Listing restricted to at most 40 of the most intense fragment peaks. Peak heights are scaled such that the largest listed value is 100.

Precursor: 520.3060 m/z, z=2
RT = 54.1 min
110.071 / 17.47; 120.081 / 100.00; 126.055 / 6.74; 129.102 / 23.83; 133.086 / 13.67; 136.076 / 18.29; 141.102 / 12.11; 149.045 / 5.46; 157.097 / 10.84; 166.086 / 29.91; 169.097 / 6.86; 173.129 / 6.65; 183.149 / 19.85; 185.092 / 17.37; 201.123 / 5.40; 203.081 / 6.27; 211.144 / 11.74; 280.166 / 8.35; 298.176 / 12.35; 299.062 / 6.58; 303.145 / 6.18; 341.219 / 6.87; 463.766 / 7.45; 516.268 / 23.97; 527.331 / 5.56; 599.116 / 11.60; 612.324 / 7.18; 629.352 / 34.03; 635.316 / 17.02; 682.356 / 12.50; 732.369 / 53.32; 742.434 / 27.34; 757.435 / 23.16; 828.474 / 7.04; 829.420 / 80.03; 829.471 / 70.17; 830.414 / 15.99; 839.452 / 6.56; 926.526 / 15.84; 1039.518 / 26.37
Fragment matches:
  166.086 y1
  303.145 y2
  516.268 y4
  629.352 y5
  742.434 y6
  829.471 y7
  926.526 y8
  463.766 y8^2+
  211.144 b2
  298.176 b3
  612.324 y5-17
  280.166 b3-18
  183.149 a2
  157.097 int PS-28
  173.129 int SL-28
  185.092 int PS
  201.123 int SL
  110.071 H immonium
  120.081 F immonium
Interpretation: LPSLIGRHF
Match probability: 99%
Mods: none
Monoisotopic mass: 1038.5974 Da
Cleavages seen: 7 of 8
From protein: Ribosomal L1 domain-containing protein 1 (RSL1D1, O76021)
Location: 165-173
Organism: Homo sapiens
Precursor neutral mass: 1038.597 Da

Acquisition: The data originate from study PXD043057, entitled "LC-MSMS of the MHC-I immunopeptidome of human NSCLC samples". Sample species: Homo sapiens. Sample details: material: lung tumor tissue; clinical group: non-small cell lung carcinoma; extract: MHC class I immunoprecipitation (W6/32), eluted peptides. Note that the peptides were measured with no protease digestion. Analysis was carried out on orbitrap.